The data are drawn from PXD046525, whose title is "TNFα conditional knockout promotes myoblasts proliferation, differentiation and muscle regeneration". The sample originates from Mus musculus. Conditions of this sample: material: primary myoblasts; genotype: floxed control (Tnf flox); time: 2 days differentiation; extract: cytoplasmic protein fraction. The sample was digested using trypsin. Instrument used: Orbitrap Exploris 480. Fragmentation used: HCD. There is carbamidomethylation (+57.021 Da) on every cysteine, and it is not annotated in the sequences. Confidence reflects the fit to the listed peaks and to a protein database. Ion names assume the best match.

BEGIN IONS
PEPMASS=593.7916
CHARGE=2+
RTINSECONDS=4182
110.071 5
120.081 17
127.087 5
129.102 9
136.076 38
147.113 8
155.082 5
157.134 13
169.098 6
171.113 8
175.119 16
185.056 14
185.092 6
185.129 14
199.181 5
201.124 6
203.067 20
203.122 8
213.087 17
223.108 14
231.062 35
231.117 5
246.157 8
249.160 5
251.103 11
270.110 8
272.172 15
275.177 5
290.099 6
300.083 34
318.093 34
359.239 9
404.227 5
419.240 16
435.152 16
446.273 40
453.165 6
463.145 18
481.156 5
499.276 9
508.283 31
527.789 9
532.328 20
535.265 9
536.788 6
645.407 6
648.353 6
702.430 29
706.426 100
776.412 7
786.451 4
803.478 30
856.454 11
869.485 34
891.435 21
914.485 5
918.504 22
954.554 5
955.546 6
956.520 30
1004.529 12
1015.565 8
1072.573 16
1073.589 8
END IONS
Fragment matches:
120.081 → imm. F
136.076 → imm. Y
157.134 → internal-LA-CO
175.119 → y1
185.129 → internal-LA
201.124 → internal-SL
203.067 → a2
223.108 → internal-SY-CO
231.062 → b2
246.157 → y2
251.103 → internal-SY
290.099 → a3
300.083 → b3-H2O
318.093 → b3
359.239 → y3
446.273 → y4
463.145 → b4-H2O
481.156 → b4
706.426 → y6
869.485 → y7
956.520 → y8
Peptide matches: {"DDSYLFSLAR": "very high"}
Mass error: +1.7 ppm; Share of listed intensity explained: 52%; Protein: Atrial natriuretic peptide receptor 3 (Npr3, P70180); Protein positions: 57-66; Observed mass: 1185.569 Da